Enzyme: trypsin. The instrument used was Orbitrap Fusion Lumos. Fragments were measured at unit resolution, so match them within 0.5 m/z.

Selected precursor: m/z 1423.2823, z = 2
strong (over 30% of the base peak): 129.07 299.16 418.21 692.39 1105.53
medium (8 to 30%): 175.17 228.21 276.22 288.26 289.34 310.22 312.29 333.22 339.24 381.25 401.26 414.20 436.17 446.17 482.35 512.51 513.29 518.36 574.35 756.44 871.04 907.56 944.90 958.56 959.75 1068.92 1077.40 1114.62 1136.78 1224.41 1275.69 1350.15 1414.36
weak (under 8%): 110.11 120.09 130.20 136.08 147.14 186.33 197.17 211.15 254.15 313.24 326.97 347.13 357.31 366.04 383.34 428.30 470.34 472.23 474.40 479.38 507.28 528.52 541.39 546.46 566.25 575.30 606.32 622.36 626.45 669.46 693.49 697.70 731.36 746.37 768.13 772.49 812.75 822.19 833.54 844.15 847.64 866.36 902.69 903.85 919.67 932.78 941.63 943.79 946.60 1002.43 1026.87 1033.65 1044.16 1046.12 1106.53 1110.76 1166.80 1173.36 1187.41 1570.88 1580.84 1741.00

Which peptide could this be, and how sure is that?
{"INAFKPTADRPFVLGLPTGGTPLTAYK": "99%"}

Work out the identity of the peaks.
692.39 = y6, 299.16 = b3, 1105.53 = y11, 129.07 = y1-H2O, 418.21 = a4, 482.35 = y4, 228.21 = b2, 1136.78 = y22++, 446.17 = b4, 310.22 = y2, 1275.69 = y13, 574.35 = b5, 958.56 = b9, 381.25 = y3, 1350.15 = b26++, 944.90 = y18++, 1114.62 = b10, 1414.36 = prec-H2O++, 871.04 = b16++, 907.56 = y9, 941.63 = b9-NH3, 211.15 = b2-NH3, 1570.88 = b14, 120.09 = immonium F, 1106.53 = y11 isotope, 136.08 = immonium Y, 428.30 = b4-H2O, 1741.00 = b16, 147.14 = y1, 546.46 = a5, 772.49 = b7, 833.54 = y8-NH3, 575.30 = b5 isotope, 693.49 = y6 isotope

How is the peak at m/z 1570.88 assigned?
The m/z 1570.88 peak is b14, meaning the first 14 residues (INAFKPTADRPFVL), charge 1+.

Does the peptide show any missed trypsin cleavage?
Missed cleavages: none.